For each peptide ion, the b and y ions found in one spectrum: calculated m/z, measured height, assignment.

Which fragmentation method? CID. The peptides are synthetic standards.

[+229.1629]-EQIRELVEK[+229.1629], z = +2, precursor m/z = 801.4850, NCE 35
359.213	12	b1
376.276	71	y1
443.253	11	b5++
487.271	14	b2
499.795	2	b6++
501.811	2	y6++
505.318	28	y2
549.329	4	b7++
600.355	16	b3
604.387	13	y3
613.851	57	b8++
622.382	100	y8++
717.471	30	y4
756.457	21	b4
846.513	25	y5
885.499	14	b5
998.583	18	b6
1002.615	12	y6
1097.652	19	b7
1115.699	4	y7
1226.694	61	b8
1243.757	14	y8

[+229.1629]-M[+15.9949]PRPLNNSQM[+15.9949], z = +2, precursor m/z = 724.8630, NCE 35
377.206	38	b1
477.773	4	b6++
495.187	4	y4
534.795	12	b7++
578.311	12	b8++
609.230	8	y5
630.359	42	b3
642.340	100	b9++
819.367	23	y7
840.496	8	b5
954.539	8	b6
1068.582	8	b7
1072.520	58	y9
1155.614	12	b8
1283.673	8	b9

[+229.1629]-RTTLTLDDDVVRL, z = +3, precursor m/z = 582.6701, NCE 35
288.203	2	y2
294.687	2	b3++
387.271	6	y3
401.753	8	b5++
458.295	10	b6++
486.340	37	y4
487.319	8	b2
515.808	47	b7++
573.322	41	b8++
601.367	24	y5
630.835	100	b9++
680.370	14	b10++
680.870	12	y12++
701.451	4	b4
716.394	29	y6
729.904	12	b11++
802.498	2	b5
831.421	18	y7
944.505	4	y8
1045.552	2	y9

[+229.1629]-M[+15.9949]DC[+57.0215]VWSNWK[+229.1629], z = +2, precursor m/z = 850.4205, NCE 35
376.276	40	y1
492.233	20	b2
562.355	40	y2
676.398	20	y3
751.332	20	b4
763.430	60	y4
949.509	60	y5
1208.608	100	y7

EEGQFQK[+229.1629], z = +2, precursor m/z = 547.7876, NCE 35
259.092	2	b2
316.114	2	b3
376.276	100	y1
390.234	4	y4++
418.745	20	y5++
444.173	12	b4
483.266	8	y6++
504.334	72	y2
591.241	8	b5
651.403	48	y3
719.299	8	b6
779.461	1	y4
836.483	7	y5

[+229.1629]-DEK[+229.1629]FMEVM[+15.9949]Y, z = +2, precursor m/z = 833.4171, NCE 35
329.117	3	y2
345.197	10	b1
428.185	1	y3
474.240	4	b2
489.787	6	b4++
555.307	15	b5++
596.801	1	y7++
619.828	75	b6++
669.362	100	b7++
742.880	46	b8++
978.566	4	b4
1109.607	5	b5
1192.594	4	y7
1238.649	10	b6
1321.637	6	y8
1337.718	9	b7